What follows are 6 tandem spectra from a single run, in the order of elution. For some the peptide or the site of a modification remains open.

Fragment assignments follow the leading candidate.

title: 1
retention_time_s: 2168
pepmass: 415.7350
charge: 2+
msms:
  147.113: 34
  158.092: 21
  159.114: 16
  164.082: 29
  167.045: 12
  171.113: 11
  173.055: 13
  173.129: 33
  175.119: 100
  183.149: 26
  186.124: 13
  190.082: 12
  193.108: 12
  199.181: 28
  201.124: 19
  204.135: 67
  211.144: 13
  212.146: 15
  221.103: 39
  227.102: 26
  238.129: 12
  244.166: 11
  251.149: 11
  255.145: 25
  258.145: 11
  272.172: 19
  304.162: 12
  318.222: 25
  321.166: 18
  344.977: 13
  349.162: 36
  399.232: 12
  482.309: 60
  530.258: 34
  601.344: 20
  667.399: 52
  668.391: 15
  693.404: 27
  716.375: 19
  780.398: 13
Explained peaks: y1+ at 175.119, y4+ at 482.309, b2+ at 221.103, b3+ at 349.162, b1+ at 164.082, internal-PI-CO at 183.149, y2-NH3+ at 255.145, y1-NH3+ at 158.092, y2+ at 272.172, a3+ at 321.166, internal-PI at 211.144, a2+ at 193.108
Peptide: [Delta:H(2)C(2)]-HGQPIPR
Confidence: probable, 90%

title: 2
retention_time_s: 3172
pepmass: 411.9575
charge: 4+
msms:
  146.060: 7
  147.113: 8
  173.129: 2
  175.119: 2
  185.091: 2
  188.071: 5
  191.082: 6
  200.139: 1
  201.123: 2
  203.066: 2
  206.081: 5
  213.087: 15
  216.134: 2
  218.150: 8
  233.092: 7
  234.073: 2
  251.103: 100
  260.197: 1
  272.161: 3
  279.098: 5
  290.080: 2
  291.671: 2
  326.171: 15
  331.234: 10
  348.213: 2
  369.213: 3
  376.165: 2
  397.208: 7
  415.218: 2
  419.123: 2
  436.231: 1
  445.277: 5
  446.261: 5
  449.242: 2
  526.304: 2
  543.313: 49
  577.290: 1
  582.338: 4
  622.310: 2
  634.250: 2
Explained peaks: y1+ at 147.113, y4+ at 445.277, y5+ at 582.338, y6++ at 348.213, y8++ at 449.242, b2+ at 216.134, y5++ at 291.671, b3+ at 376.165, b5+ at 634.250, y2+ at 260.197
Peptide: SKC[Carbamidomethyl]EELSDLHGQLK with an M+1 precursor
Confidence: probable, 90%

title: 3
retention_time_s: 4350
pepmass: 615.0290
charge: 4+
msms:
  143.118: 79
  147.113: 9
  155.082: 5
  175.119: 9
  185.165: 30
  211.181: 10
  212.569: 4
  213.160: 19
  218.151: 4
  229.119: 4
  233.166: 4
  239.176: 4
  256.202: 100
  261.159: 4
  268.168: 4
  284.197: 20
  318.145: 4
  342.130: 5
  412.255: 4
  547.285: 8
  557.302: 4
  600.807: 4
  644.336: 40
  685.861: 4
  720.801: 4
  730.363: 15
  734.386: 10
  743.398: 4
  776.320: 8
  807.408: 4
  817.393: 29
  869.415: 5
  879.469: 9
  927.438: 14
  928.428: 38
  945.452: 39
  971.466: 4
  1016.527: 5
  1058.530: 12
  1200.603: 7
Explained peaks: y6+ at 644.336, y1+ at 175.119, y5+ at 547.285, b13++ at 776.320, y9-H2O+ at 1016.527, y7+ at 807.408
Peptide: TREN[Deamidated]EC[Carbamidomethyl]HFYAGGQVYPGEVSR
Confidence: possible, 45%
Runners-up: TRENEC[Carbamidomethyl]HFYAGGQ[Deamidated]VYPGEVSR (unlikely, 25%); another sequence or form (unlikely, 30%)

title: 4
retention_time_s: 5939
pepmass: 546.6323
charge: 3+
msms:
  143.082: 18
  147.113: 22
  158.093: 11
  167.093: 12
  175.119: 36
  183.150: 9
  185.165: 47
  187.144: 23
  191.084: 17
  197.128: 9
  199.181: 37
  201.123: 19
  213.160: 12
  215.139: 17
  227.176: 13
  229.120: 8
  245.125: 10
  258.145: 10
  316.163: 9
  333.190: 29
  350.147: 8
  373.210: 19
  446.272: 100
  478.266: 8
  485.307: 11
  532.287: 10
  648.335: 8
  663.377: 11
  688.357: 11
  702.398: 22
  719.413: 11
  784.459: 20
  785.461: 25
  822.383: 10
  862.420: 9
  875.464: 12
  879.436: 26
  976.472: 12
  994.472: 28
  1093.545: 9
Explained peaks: y4+ at 446.272, internal-VI-CO at 185.165, internal-LL-CO at 199.181, y1+ at 175.119, y3+ at 333.190, b8+ at 994.472, b6-H2O+ at 702.398, a2+ at 215.139, internal-LL at 227.176, b8-H2O+ at 976.472, internal-VI at 213.160, y1-NH3+ at 158.093, b5+ at 663.377, b4-H2O+ at 532.287, y2-NH3+ at 245.125, y3-NH3+ at 316.163, b7-H2O+ at 862.420, b9+ at 1093.545
Peptide: ELLH[Carbamidomethyl]LGC[Carbamidomethyl]NVVIASR
Confidence: unlikely, 25%
Runners-up: [Carbamidomethyl]-ELLHLGC[Carbamidomethyl]NVVIASR (unlikely, 10%); another sequence or form (likely, 65%)

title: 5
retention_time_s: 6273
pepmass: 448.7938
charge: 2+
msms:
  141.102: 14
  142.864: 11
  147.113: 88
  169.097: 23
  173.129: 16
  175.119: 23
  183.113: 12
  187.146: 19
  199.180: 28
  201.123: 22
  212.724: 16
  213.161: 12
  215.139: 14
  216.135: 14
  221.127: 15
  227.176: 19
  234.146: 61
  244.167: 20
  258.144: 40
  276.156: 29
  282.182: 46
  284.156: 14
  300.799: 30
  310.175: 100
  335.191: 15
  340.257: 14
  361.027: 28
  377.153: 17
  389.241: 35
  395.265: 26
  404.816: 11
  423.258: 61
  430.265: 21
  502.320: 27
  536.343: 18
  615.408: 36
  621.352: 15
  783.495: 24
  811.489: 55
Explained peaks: y1+ at 147.113, b3+ at 282.182, y2-H2O+ at 258.144, y5+ at 615.408, y3+ at 389.241, y2+ at 276.156, y4+ at 502.320, b4+ at 395.265, y7+ at 783.495, internal-LLL at 340.257, b2+ at 183.113
Peptide: LS[Dehydrated]VLLLEK
Confidence: likely, 75%
Runners-up: another sequence or form (unlikely, 25%)

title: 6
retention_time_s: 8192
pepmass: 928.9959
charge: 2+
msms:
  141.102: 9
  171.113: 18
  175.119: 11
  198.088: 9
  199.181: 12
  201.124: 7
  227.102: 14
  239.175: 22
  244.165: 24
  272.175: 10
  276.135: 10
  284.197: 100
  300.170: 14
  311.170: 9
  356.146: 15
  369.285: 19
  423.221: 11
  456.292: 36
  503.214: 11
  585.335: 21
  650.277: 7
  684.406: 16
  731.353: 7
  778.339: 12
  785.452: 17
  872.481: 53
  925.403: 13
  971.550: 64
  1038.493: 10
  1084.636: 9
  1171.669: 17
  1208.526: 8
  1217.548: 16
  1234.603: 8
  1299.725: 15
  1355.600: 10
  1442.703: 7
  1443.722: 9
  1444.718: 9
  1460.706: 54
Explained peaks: no ion series assigned
Peptide: no confident match

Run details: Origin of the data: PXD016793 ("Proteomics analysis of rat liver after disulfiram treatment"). The biological source of the sample is Rattus norvegicus. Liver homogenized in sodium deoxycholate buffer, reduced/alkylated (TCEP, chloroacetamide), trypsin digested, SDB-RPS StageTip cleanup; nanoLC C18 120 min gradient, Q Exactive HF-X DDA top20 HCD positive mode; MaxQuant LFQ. The protease here was trypsin. Method used for fragmentation: HCD.